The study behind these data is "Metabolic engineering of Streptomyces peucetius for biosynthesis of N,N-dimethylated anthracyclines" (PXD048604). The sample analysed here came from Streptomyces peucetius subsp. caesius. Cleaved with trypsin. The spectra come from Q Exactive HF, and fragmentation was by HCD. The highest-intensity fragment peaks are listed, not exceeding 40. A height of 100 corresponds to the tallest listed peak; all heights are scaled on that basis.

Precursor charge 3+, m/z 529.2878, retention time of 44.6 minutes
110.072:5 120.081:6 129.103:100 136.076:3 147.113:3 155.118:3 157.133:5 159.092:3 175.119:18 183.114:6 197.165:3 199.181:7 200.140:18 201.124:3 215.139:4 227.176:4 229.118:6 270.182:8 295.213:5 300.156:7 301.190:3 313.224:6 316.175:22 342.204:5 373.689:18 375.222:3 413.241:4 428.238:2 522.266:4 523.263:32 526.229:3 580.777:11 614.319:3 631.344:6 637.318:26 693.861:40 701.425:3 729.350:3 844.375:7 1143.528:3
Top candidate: AKILDAIDDWNRR
Confidence: 99%
Calculated monoisotopic mass: 1584.8372 Da
Mass error: +2.7 ppm
Matched intensity: 63%
Cleavages seen: 7 of 12
Protein match: YbjN domain-containing protein (OGH68_19580, A0ABY6I9Q7)
Position in protein: 91-103
Organism: Streptomyces peucetius
Measured neutral mass: 1584.842 Da
Residues whose order the peaks leave open: A1-K2, A6-D8, W10-R12
Labelled peaks:
159.092: W immonium
175.119: y1
183.114: b2-NH3
199.181: internal IL-CO
200.140: b2
201.124: internal LD-CO
227.176: internal IL
229.118: internal LD
295.213: b3-H2O
300.156: internal LDA
313.224: b3
316.175: y4^2+
342.204: internal ILD
373.689: y5^2+
413.241: internal ILDA
428.238: y3-NH3
523.263: y8^2+
580.777: y9^2+
614.319: y4-NH3
631.344: y4
637.318: y10^2+
693.861: y11^2+
729.350: y5-NH3
844.375: y6-NH3
1143.528: y9-NH3